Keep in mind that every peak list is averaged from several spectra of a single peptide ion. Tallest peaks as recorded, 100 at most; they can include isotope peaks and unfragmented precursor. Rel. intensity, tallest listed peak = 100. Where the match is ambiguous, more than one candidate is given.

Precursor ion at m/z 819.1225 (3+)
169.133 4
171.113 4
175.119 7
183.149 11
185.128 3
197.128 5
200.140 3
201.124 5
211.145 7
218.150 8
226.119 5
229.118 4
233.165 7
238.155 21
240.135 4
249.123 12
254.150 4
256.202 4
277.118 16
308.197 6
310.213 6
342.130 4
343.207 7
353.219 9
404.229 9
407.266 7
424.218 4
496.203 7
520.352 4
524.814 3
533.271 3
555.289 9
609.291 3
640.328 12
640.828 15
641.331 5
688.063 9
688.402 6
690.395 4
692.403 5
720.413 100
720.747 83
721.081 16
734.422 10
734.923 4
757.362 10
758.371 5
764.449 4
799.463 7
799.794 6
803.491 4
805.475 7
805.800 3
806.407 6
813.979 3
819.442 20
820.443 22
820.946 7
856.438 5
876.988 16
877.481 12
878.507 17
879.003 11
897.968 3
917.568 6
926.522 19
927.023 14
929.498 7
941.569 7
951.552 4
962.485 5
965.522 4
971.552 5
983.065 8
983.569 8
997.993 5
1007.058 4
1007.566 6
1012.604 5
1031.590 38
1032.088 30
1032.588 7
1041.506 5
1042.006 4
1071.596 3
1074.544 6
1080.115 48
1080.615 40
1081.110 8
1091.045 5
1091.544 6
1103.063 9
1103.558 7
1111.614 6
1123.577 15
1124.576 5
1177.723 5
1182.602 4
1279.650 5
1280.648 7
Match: LFPQITLHILPPTQVAMPDAPR
Probability correct: 0.90
Formula: C114H183N29O29S; Protein: Bifunctional protein Aas (aas, P31119); Taxon: Escherichia coli; Stretches of unproven order: L1-L10, P12-Q14, A16-M17, P18-D19, A20-P21
Assigned peaks: 175.119 (y1) | 233.165 (a2) | 343.207 (y3) | 555.289 (y5) | 640.328 (y12 2+) | 640.828 (y12 2+ isotope) | 641.331 (y12 2+ 2nd isotope) | 757.362 (y7) | 758.371 (y7 isotope) | 856.438 (y8) | 1182.602 (y11) | 1279.650 (y12) | 1280.648 (y12 isotope)

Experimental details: This sample is of Escherichia coli origin. Fragmentation mode: HCD.